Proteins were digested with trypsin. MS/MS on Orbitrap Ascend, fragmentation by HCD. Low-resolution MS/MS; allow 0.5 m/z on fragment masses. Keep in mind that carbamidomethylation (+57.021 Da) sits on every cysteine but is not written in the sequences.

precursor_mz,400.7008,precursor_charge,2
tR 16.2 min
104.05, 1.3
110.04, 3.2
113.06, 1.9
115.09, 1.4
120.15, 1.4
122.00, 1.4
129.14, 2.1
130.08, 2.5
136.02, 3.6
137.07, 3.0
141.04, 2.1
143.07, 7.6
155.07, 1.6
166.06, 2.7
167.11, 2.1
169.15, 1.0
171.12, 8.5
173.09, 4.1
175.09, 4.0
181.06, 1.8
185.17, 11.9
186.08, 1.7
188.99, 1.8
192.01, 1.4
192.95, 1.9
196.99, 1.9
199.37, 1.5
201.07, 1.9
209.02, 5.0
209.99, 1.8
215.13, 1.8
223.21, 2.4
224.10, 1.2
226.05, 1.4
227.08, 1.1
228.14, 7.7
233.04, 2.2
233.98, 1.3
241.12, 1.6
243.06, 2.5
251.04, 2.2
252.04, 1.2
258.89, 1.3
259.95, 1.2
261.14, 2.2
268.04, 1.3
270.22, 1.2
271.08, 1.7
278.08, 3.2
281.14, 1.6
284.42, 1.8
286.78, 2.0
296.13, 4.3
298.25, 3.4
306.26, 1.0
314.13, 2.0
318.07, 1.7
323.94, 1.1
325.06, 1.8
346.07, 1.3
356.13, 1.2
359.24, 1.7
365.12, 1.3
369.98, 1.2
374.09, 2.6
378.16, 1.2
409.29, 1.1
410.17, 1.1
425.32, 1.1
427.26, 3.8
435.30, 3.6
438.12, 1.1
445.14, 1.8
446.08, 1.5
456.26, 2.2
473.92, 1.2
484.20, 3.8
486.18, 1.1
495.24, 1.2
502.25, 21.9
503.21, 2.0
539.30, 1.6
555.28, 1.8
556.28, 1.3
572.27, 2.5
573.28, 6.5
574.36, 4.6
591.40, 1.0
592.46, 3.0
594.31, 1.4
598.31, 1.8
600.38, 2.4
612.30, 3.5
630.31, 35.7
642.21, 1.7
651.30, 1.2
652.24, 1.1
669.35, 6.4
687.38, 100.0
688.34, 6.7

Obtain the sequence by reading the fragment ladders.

Charge 2+ and m/z 400.7008 put the neutral mass of the precursor at 799.387 Da.

The y-ion series, read from the C-terminus, with a start of 19.018 (water plus a proton):
y? 185.17: +166.15 = an open gap
y? 502.25: +317.08 = tentatively M + W, order unknown
y? 573.28: +71.03 = A
y? 630.31: +57.03 = G
y? 687.38: +57.07 = G
Beyond the last y ion, up to the whole peptide (MH+): 113.01 = L/I

The b ladder begins at 1.007 (a proton) and is read from the N-terminus:
b2 171.12: +170.11 = tentatively A + V, or G + L/I, order unknown
b3 228.14: +57.02 = G

Partial sequence: LGGA<gap 317.08><gap 166.15>. L is written for L/I.

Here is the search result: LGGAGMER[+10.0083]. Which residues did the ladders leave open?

The gap of 317.08 is GME, calculated 317.105.
The gap of 166.15 is R[+10.0083], calculated 166.109.
Calculated mass 799.389 Da; observed 799.387 Da.

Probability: 99%
Identified fragments: 143.07: a2+; 171.12: b2+; 185.17: y1+; 228.14: b3+; 296.13: y2-H2O+; 427.26: y3-H2O+; 484.20: y4-H2O+; 502.25: y4+; 503.21: y4+ 13C; 573.28: y5+; 612.30: y6-H2O+; 630.31: y6+; 669.35: y7-H2O+; 687.38: y7+; 688.34: y7+ 13C